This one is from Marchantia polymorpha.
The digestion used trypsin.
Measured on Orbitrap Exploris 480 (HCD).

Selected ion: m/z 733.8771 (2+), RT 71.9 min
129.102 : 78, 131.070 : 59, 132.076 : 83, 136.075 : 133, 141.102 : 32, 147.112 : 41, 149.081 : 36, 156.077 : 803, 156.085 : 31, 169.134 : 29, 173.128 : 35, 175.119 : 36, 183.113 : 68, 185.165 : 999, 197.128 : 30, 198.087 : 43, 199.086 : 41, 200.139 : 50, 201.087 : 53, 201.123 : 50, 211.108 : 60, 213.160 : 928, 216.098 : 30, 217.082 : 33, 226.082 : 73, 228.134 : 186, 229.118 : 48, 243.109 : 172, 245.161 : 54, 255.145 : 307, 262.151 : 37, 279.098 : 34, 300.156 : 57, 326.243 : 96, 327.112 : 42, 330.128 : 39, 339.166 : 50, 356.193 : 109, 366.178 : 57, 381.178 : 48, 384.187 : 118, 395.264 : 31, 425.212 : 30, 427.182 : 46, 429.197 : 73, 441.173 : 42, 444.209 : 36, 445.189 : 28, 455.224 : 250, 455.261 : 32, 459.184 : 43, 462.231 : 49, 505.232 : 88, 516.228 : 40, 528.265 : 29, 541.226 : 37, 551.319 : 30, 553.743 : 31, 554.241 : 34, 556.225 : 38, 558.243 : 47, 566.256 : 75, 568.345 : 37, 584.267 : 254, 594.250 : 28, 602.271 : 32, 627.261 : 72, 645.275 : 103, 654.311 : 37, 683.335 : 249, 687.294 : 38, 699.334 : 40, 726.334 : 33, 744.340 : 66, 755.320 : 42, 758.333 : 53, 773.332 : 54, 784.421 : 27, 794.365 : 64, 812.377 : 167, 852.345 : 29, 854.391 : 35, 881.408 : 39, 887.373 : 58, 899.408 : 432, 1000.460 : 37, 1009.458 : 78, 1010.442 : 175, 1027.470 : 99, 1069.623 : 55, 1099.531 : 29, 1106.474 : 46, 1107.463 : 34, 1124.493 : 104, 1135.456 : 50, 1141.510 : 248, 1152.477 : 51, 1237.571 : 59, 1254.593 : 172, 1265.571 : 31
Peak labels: y(1) (156.077) | a(2) (185.165) | internal QS-H2O (198.087) | internal LN-CO (200.139) | internal EA (201.087) | internal EV-CO (201.123) | internal EV-H2O (211.108) | b(2) (213.160) | internal QS (216.098) | internal SE (217.082) | internal LN (228.134) | internal EV (229.118) | internal NQ (243.109) | y(2) (255.145) | internal VEA (300.156) | b(3) (326.243) | internal EAE (330.128) | internal LNQ (356.193) | y(3)-H2O (366.178) | y(3) (384.187) | internal EVEA (429.197) | internal QSEV (444.209) | internal SEVE (445.189) | y(4) (455.224) | internal VLNQ (455.261) | internal NQSE (459.184) | y(9)-H2O²⁺ (505.232) | b(5)-NH3 (551.319) | y(5)-H2O (566.256) | b(5) (568.345) | y(5) (584.267) | y(6) (683.335) | b(7) (784.421) | y(7)-H2O (794.365) | y(7) (812.377) | y(8) (899.408) | y(9)-H2O (1009.458) | y(9)-NH3 (1010.442) | y(9) (1027.470) | y(10)-NH3 (1124.493) | y(10) (1141.510) | y(11)-NH3 (1237.571) | y(11) (1254.593)
Possible peptides:
1. LVLNQSEVEAEVH (firm, 99%)
PTMs: none; Share of listed intensity explained: 73%; Backbone bonds with an ion: 11 of 12; Protein: Uncharacterized protein (AXG93_399s1250, A0A176WL04); Taxon: Marchantia polymorpha; Precursor neutral mass: 1465.740 Da; Termini: one end was not made by the enzyme